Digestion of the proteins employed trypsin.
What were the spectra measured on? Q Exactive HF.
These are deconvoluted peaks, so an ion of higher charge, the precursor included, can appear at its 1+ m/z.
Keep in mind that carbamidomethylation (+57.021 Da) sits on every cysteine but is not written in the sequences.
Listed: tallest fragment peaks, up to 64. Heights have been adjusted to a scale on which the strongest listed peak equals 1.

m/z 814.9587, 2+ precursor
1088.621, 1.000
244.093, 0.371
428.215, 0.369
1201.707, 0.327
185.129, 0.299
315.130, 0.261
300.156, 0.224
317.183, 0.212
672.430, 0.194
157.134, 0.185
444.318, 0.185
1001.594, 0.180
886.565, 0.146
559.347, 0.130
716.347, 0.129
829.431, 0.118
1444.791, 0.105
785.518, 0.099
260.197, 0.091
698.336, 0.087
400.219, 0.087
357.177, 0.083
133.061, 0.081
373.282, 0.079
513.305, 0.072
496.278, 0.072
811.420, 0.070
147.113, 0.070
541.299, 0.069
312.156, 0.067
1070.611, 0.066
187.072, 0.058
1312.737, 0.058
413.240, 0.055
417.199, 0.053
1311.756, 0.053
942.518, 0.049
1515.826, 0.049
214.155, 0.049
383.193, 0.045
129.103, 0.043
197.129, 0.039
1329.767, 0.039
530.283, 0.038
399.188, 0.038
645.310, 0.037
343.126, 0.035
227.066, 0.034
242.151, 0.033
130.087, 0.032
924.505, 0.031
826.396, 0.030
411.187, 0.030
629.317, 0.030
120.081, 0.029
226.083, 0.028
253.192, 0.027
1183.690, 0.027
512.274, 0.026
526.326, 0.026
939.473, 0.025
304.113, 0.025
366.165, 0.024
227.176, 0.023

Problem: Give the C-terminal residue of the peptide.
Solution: Lysine (K)

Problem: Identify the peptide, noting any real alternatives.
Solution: IADQISDTILDALLK - confident, 99%

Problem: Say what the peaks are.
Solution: y1-H2O (129.103), y1-NH3 (130.087), y1 (147.113), a2 (157.134), b2 (185.129), AD internal (187.072), QI-CO internal (214.155), IL internal (227.176), QI internal (242.151), DQ internal (244.093), y2 (260.197), b3 (300.156), SDT internal (304.113), ADQ internal (315.130), DQI internal (357.177), y3 (373.282), a4 (400.219), b4-NH3 (411.187), ILDA internal (413.240), ISDT internal (417.199), b4 (428.215), y4 (444.318), a5 (513.305), b5 (541.299), y5 (559.347), y6 (672.430), y7 (785.518), b8-H2O (826.396), y8 (886.565), b9-H2O (939.473), y9 (1001.594), y10-H2O (1070.611), y10 (1088.621), y11-H2O (1183.690), y11 (1201.707), y12-H2O (1311.756), y12-NH3 (1312.737), y12 (1329.767), y13 (1444.791), y14 (1515.826)

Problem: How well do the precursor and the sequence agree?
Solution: Referenced to the computed m/z of 814.9589, the error is -0.2 ppm.

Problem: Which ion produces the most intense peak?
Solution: m/z 1088.621 is identified as y10, representing the last 10 residues (SDTILDALLK), charge 1+.

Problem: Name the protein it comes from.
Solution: S-adenosylmethionine synthase (metK, A0ABY3ZBU8), residues 19 to 33.